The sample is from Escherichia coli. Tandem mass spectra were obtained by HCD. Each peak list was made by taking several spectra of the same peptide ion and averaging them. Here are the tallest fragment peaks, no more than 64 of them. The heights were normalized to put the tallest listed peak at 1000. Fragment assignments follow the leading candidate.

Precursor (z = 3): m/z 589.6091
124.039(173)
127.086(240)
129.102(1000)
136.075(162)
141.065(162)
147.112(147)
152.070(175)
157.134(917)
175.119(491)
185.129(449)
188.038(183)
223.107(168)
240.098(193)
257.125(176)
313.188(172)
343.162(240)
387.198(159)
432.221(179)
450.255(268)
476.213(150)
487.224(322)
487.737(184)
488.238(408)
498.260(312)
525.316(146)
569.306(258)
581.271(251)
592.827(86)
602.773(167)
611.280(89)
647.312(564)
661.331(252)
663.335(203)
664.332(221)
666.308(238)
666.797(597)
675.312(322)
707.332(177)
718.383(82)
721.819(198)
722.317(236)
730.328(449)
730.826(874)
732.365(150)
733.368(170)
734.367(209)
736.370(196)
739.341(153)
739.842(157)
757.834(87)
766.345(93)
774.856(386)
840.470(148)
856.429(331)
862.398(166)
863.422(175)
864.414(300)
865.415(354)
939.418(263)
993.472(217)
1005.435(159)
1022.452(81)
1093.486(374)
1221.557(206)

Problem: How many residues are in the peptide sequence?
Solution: Its length is 14 residues.

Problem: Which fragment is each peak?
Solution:
175.119 → y1 +R
432.221 → y3 +QE
647.312 → y5 +SQ
939.418 → y7 +YE
185.129 → b2 +LA
313.188 → b3 +Q
569.306 → b5 +QQ
157.134 → a2
136.075 → imm(Y)

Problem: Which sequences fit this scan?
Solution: LAQQQAM[Carbamidomethyl]YESQQER, secure, 99%